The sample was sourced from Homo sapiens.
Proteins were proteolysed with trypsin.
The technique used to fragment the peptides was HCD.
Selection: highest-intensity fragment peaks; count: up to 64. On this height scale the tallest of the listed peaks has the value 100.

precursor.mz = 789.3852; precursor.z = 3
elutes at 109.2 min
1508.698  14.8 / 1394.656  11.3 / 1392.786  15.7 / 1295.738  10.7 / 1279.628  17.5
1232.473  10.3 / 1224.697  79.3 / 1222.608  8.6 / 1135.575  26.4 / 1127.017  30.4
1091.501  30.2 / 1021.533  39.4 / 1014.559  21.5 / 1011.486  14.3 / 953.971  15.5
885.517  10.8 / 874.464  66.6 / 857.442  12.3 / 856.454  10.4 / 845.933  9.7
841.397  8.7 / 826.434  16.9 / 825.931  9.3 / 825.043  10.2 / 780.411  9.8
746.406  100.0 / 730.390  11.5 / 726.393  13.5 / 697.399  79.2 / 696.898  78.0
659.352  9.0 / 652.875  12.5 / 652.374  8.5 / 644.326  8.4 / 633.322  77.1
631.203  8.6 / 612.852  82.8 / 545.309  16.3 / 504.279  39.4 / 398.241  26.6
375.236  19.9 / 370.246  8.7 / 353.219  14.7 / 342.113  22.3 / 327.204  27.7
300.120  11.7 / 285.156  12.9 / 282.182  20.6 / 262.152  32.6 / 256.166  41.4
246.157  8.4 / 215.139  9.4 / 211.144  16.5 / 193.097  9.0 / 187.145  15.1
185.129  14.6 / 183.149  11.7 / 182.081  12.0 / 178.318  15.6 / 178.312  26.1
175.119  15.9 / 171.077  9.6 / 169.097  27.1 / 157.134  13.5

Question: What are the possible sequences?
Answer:
1. AALAAFNAQNN[Deamidated]GSNFQLEEISR, probability 0.95

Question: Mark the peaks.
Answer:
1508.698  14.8 [y13] / 1394.656  11.3 [y12] / 1392.786  15.7 [n/a] / 1295.738  10.7 [n/a] / 1279.628  17.5 [y11]
1232.473  10.3 [n/a] / 1224.697  79.3 [n/a] / 1222.608  8.6 [y10] / 1135.575  26.4 [y9] / 1127.017  30.4 [n/a]
1091.501  30.2 [n/a] / 1021.533  39.4 [y8] / 1014.559  21.5 [n/a] / 1011.486  14.3 [n/a] / 953.971  15.5 [n/a]
885.517  10.8 [n/a] / 874.464  66.6 [y7] / 857.442  12.3 [y7-NH3] / 856.454  10.4 [y7-H2O] / 845.933  9.7 [n/a]
841.397  8.7 [n/a] / 826.434  16.9 [n/a] / 825.931  9.3 [n/a] / 825.043  10.2 [n/a] / 780.411  9.8 [n/a]
746.406  100.0 [y6] / 730.390  11.5 [b8] / 726.393  13.5 [n/a] / 697.399  79.2 [n/a] / 696.898  78.0 [n/a]
659.352  9.0 [b7] / 652.875  12.5 [n/a] / 652.374  8.5 [n/a] / 644.326  8.4 [n/a] / 633.322  77.1 [y5]
631.203  8.6 [n/a] / 612.852  82.8 [n/a] / 545.309  16.3 [b6] / 504.279  39.4 [y4] / 398.241  26.6 [b5]
375.236  19.9 [y3] / 370.246  8.7 [a5] / 353.219  14.7 [n/a] / 342.113  22.3 [n/a] / 327.204  27.7 [b4]
300.120  11.7 [n/a] / 285.156  12.9 [n/a] / 282.182  20.6 [n/a] / 262.152  32.6 [y2] / 256.166  41.4 [b3]
246.157  8.4 [n/a] / 215.139  9.4 [n/a] / 211.144  16.5 [n/a] / 193.097  9.0 [n/a] / 187.145  15.1 [n/a]
185.129  14.6 [int(AL)] / 183.149  11.7 [n/a] / 182.081  12.0 [n/a] / 178.318  15.6 [n/a] / 178.312  26.1 [n/a]
175.119  15.9 [y1] / 171.077  9.6 [n/a] / 169.097  27.1 [n/a] / 157.134  13.5 [int(AL-CO)]

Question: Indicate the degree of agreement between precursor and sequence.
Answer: +1.7 ppm, based on a calculated m/z of 789.3839.

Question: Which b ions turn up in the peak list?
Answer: b3, b4, b5, b6, b7 and b8.

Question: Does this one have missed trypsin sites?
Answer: Missed sites: 0.

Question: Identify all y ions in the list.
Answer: y1, y2, y3, y4, y5, y6, y7, y8, y9, y10, y11, y12 and y13.